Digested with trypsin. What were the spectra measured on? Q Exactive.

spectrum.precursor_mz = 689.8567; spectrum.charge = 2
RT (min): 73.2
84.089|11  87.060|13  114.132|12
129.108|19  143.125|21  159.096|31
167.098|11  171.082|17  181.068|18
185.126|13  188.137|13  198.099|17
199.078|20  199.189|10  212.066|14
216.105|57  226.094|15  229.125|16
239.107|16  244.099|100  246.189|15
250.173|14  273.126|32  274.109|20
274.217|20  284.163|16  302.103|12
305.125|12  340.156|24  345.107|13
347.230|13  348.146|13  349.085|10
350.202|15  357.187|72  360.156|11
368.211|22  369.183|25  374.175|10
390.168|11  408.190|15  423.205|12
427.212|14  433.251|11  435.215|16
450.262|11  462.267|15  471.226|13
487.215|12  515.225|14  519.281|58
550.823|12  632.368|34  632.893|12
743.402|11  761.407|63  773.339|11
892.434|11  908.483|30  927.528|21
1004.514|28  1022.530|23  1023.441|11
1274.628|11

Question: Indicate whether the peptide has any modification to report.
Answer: No, none to report.

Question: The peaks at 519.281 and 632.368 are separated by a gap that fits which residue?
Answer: The separation is 113.087, consistent with leucine or isoleucine (L/I) at residue mass 113.084.

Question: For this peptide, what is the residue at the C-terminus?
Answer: Lysine, i.e. K.

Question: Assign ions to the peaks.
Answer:
216.105: a2
226.094: b2-H2O
244.099: b2
246.189: y2
274.109: int. GDT
340.156: b3-NH3
347.230: y3
357.187: b3
462.267: y4
471.226: b4
519.281: y5
632.368: y6
743.402: y7-H2O
761.407: y7
908.483: y8
1004.514: y9-H2O
1022.530: y9

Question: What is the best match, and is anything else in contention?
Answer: NELNFEIGDTVK (confidence 0.99)

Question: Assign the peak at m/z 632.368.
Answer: The m/z 632.368 peak is y6, meaning the last 6 residues (IGDTVK), charge 1+.

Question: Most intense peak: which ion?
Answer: m/z 244.099 is labelled b2, which refers to the first 2 residues (NE), charge 1+.

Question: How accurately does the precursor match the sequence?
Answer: Calculation gives m/z 689.8461, hence an error of +15.4 ppm.

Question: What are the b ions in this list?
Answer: b2, b3 and b4.